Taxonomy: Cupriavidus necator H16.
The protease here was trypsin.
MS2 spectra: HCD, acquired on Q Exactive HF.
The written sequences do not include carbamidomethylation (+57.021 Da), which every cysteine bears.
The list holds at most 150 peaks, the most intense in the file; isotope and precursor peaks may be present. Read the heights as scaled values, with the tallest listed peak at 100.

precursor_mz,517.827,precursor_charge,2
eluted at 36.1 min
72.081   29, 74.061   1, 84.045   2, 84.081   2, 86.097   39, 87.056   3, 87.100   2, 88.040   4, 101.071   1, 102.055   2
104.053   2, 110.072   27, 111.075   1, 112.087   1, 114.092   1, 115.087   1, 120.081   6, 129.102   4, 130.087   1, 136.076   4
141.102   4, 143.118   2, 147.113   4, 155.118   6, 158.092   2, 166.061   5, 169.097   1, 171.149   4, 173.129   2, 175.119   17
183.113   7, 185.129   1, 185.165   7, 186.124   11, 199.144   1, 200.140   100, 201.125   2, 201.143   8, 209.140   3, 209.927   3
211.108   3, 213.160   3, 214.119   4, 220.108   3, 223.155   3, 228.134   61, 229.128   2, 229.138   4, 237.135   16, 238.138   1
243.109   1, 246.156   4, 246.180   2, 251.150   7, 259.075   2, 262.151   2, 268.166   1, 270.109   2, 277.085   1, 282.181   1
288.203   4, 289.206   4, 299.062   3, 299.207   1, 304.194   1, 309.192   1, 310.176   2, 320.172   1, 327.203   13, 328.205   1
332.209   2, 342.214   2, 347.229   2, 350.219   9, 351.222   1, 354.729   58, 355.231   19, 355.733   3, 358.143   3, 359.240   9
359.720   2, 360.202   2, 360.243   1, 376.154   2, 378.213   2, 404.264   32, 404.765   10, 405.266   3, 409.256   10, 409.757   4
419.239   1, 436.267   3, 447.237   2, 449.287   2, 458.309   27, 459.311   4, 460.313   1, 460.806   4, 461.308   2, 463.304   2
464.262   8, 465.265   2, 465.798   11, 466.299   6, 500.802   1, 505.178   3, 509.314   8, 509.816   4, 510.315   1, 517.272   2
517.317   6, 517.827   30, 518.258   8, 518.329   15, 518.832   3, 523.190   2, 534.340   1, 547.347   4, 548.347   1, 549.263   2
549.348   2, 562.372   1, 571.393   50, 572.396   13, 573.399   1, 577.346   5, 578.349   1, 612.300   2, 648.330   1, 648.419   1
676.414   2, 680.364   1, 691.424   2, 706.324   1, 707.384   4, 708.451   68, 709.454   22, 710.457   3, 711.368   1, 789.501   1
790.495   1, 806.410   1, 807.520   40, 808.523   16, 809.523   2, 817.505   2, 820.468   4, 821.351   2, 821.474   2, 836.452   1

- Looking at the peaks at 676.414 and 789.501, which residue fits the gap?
  A residue mass of 113.084, that of leucine or isoleucine (L/I), matches the observed gap of 113.087.

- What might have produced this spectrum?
  1. NIVHLVLAR, 99%

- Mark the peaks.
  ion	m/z
y1 +R	175.12
y2 +A	246.16
y3 +L	359.24
y4 +V	458.31
y5 +L	571.39
y6 +H	708.45
y6++	354.73
y7 +V	807.52
y7++	404.26
y8++ +I	460.81
b2 +NI	228.13
b3 +V	327.20
b4 +H	464.26
b5 +L	577.35
b6 +V	676.41
b7 +L	789.50
y1-NH3	158.09
y2-NH3	229.13
y3-NH3	342.21
y6-NH3	691.42
b2-NH3	211.11
b3-H2O	309.19
b3-NH3	310.18
b4-NH3	447.24
a1	87.06
a2	200.14
a3	299.21
a4	436.27
a5	549.35
a6	648.42
precursor-NH3++	509.31
precursor++	517.83
LA internal	185.13
IV-CO internal	185.17
VH-CO internal	209.14
IV internal	213.16
HL-CO internal	223.16
VH internal	237.14
HL internal	251.15
IVH internal	350.22
VHLV internal	449.29
IVHL internal	463.30
V immonium	72.08
L/I immonium	86.10
H immonium	110.07
R-NH3 immonium	112.09
L/I immonium isotope	87.10
H immonium isotope	111.08
a2 isotope	201.14
b2 isotope	229.14
VH internal isotope	238.14
b3 isotope	328.21
IVH internal isotope	351.22
y6++ isotope	355.23
y6++ 2nd isotope	355.73
y3 isotope	360.24
y7++ isotope	404.77
y7++ 2nd isotope	405.27
y4 isotope	459.31
y4 2nd isotope	460.31
y8++ isotope	461.31
b4 isotope	465.27
precursor-NH3++ isotope	509.82
precursor-NH3++ 2nd isotope	510.32
precursor++ isotope	518.33
precursor++ 2nd isotope	518.83
y5 isotope	572.40
y5 2nd isotope	573.40
b5 isotope	578.35
y6 isotope	709.45
y6 2nd isotope	710.46
y7 isotope	808.52
y7 2nd isotope	809.52

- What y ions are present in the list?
  y1, y2, y3, y4, y5, y6, y7 and y8.

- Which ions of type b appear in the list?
  b2, b3, b4, b5, b6 and b7.

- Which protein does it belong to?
  3-methylmercaptopropionyl-CoA dehydrogenase (H16_A0816, Q0KDF8), residues 206 to 214; number of other genes with the same peptide: 2.